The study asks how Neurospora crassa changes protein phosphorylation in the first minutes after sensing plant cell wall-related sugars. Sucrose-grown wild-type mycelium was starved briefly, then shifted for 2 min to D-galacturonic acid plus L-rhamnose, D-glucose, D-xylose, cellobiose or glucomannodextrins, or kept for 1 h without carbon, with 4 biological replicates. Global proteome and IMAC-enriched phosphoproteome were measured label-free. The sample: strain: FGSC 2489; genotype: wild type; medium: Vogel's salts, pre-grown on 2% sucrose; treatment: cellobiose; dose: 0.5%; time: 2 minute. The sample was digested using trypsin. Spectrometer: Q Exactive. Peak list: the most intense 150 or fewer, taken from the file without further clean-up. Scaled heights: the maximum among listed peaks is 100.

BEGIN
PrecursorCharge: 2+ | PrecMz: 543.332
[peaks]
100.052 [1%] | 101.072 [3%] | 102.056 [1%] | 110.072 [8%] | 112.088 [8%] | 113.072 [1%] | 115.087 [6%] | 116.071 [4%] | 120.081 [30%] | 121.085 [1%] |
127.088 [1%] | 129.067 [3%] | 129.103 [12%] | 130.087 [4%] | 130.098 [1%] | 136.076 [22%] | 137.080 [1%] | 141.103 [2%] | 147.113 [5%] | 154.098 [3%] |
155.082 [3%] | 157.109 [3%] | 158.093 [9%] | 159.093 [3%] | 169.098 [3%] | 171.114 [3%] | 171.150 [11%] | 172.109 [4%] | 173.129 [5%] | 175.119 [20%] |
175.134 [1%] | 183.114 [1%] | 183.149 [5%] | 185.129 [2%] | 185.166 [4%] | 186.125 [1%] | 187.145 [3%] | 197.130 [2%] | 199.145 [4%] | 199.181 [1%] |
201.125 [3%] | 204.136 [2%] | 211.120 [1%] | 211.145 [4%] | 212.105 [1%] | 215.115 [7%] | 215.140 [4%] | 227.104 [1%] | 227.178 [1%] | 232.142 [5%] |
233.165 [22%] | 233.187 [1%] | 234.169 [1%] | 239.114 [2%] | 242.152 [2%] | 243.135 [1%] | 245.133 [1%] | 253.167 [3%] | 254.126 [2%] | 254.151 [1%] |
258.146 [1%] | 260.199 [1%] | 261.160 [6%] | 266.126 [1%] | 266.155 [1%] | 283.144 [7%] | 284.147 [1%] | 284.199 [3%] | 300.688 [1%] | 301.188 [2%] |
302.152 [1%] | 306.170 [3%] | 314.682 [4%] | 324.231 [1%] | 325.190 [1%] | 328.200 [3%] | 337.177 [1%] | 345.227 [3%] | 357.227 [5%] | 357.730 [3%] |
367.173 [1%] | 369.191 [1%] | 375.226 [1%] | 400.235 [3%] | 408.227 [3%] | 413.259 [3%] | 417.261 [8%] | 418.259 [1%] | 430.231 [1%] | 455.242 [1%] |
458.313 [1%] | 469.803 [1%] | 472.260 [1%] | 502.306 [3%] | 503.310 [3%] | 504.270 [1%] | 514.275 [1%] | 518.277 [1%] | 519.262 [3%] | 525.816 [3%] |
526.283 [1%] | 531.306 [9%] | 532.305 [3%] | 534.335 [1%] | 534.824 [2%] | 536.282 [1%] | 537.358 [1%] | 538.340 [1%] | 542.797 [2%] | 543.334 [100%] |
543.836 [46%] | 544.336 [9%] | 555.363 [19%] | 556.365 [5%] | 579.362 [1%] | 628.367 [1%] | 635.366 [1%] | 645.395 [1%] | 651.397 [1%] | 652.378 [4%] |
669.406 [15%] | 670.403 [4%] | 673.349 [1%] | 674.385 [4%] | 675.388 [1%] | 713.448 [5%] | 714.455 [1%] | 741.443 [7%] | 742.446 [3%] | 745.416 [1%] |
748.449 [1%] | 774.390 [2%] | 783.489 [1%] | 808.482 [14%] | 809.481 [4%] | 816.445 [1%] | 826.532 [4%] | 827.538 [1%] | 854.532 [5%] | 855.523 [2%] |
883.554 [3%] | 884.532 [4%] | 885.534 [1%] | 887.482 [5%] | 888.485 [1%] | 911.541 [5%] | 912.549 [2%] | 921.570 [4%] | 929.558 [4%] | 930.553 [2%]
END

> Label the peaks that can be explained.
{"175.119": "y1 +R", "232.142": "y2 +G", "345.227": "y3 +L", "458.313": "y4 +L", "555.363": "y5 +P", "669.406": "y6 +N", "413.259": "y7²⁺ +R", "469.803": "y8²⁺ +I", "261.160": "b2 +FI", "417.261": "b3 +R", "531.306": "b4 +N", "266.155": "b4²⁺", "628.367": "b5 +P", "314.682": "b5²⁺", "741.443": "b6 +L", "854.532": "b7 +L", "911.541": "b8 +G", "157.109": "y1-H2O", "158.093": "y1-NH3", "215.115": "y2-NH3", "328.200": "y3-NH3", "538.340": "y5-NH3", "652.378": "y6-NH3", "808.482": "y7-NH3", "921.570": "y8-NH3", "400.235": "b3-NH3", "514.275": "b4-NH3", "306.170": "b5-NH3²⁺", "233.165": "a2", "503.310": "a4", "713.448": "a6", "826.532": "a7", "883.554": "a8", "534.335": "precursor-H2O²⁺", "534.824": "precursor-NH3²⁺", "543.334": "precursor²⁺", "171.114": "internal LG", "183.149": "internal PL-CO", "199.181": "internal LL-CO", "211.145": "internal PL", "212.105": "internal NP", "227.178": "internal LL", "284.199": "internal LLG", "324.231": "internal PLL", "325.190": "internal NPL", "112.088": "immonium R-NH3", "120.081": "immonium F", "121.085": "immonium F iso1", "234.169": "a2 iso1", "532.305": "b4 iso1", "543.836": "precursor²⁺ iso1", "544.336": "precursor²⁺ iso2", "556.365": "y5 iso1", "670.403": "y6 iso1", "714.455": "a6 iso1", "742.446": "b6 iso1", "809.481": "y7-NH3 iso1", "827.538": "a7 iso1", "912.549": "b8 iso1"}

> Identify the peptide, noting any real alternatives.
FIRNPLLGR
How sure: secure, 99%

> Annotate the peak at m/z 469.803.
m/z 469.803 is assigned as y8²⁺, that is, the last 8 residues (IRNPLLGR), charge 2+.

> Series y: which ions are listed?
y1, y2, y3, y4, y5, y6, y7 and y8.